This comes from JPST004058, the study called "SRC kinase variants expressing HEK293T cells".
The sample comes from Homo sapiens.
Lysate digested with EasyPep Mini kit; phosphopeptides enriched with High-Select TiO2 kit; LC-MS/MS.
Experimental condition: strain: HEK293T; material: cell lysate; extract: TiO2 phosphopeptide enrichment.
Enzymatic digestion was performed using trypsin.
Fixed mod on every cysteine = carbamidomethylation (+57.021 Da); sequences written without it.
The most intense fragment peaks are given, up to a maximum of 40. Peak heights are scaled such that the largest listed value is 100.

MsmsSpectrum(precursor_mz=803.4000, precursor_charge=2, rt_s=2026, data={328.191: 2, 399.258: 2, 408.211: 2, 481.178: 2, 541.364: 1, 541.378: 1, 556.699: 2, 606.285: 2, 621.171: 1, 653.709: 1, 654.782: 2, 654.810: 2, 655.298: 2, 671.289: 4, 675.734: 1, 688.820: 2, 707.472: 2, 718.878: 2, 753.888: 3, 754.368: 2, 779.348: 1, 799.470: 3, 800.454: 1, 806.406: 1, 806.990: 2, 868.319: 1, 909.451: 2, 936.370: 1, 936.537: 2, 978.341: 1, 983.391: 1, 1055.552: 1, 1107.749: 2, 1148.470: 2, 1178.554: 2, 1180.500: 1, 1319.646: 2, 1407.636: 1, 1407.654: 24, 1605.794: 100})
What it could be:
1) VVVEY(ph)HEELPALK (prob. 90%)
Molecular formula: C71H113N16O24P
Monoisotopic mass: 1604.7851 Da
Error: +0.2 ppm
Share of listed intensity explained: 19%
Bond coverage: 7 of 12
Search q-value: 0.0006
Protein's organism: Homo sapiens
Order not shown by the fragments: E4-Y5, L9-K13
Marked peaks:
- y5, 541.378
- y7, 799.470
- y8, 936.537
- y10 2+, 654.810
- y11, 1407.654
- y12 2+, 753.888
- b7, 936.370